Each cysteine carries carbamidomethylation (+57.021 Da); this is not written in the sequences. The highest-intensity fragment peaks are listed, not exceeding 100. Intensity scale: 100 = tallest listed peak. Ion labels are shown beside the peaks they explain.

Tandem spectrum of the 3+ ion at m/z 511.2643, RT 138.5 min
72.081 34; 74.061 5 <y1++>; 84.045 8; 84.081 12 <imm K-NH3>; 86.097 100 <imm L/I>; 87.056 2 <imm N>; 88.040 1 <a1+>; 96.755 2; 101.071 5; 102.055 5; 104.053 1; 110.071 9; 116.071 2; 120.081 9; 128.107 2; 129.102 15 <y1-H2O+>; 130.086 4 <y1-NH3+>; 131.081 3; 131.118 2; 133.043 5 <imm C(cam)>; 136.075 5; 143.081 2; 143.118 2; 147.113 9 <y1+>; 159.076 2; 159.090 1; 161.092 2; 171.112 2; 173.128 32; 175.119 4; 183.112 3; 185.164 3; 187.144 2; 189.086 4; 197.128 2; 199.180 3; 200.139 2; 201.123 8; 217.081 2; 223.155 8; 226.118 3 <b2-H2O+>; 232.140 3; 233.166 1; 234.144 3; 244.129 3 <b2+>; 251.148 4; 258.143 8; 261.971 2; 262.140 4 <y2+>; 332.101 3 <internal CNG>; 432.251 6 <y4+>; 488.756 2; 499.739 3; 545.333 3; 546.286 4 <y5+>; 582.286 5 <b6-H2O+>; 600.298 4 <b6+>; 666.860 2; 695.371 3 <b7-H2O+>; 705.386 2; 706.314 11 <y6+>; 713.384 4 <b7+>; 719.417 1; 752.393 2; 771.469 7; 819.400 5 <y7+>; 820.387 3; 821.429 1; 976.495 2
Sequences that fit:
#1 DKTPTGLLCNGLDK	0.99
Modified residues: only the fixed ones
Molecular formula: C64H110N18O23S
Monoisotopic mass: 1530.7712 Da
Precursor mass error: -0.1 ppm
Cleavages seen: 8 of 13
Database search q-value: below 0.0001
Measured neutral mass: 1530.771 Da

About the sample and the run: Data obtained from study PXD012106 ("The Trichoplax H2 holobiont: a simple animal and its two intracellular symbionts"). Species sampled: Trichoplax sp. H2. Conditions of this sample: material: whole animals. The digest was prepared with trypsin. Spectra were acquired by HCD fragmentation; the instrument was Q Exactive.